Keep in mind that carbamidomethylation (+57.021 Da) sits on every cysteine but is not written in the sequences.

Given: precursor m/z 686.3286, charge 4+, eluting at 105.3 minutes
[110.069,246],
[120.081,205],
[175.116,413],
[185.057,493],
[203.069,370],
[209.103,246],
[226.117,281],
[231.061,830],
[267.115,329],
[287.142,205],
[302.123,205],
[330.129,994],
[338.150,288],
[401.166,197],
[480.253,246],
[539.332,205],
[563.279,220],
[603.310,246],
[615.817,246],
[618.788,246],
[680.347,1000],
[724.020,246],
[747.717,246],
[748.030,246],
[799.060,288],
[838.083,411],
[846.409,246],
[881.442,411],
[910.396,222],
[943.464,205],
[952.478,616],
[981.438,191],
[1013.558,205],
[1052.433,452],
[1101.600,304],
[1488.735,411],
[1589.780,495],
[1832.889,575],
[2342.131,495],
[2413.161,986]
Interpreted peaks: immonium H (110.069); y1 (175.116); a2 (203.069); internal HA (209.103); b2 (231.061); b3 (330.129); b4 (401.166); y5 (603.310); y11²⁺ (615.817); b13-H2O²⁺ (618.788); y12²⁺ (680.347); y20³⁺ (724.020); y24³⁺ (838.083); y16²⁺ (881.442); b9 (910.396); y18-H2O²⁺ (943.464); y18²⁺ (952.478); b10 (981.438); y10 (1101.600); y13 (1488.735); y14 (1589.780); y17 (1832.889); y22 (2342.131); y23 (2413.161)
Proposed peptides:
1. DDVATAEHAAATTEEEAASLRAEVER | confident
Formula: C111H180N34O47; Calculated mass: 2741.2740 Da; Explained intensity: 71%; Cleavages seen: 14 of 25; Measured neutral mass: 2741.285 Da

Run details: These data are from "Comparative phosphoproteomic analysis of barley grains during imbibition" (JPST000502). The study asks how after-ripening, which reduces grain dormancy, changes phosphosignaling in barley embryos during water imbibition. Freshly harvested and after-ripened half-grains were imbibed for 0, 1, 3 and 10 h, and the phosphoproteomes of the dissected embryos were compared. Sample conditions: organism: Hordeum vulgare; strain: Golden Promise; material: embryo; extract: phosphopeptide enrichment (HAMMOC, titania). The enzyme used for digestion was trypsin. Source instrument: TripleTOF 5600.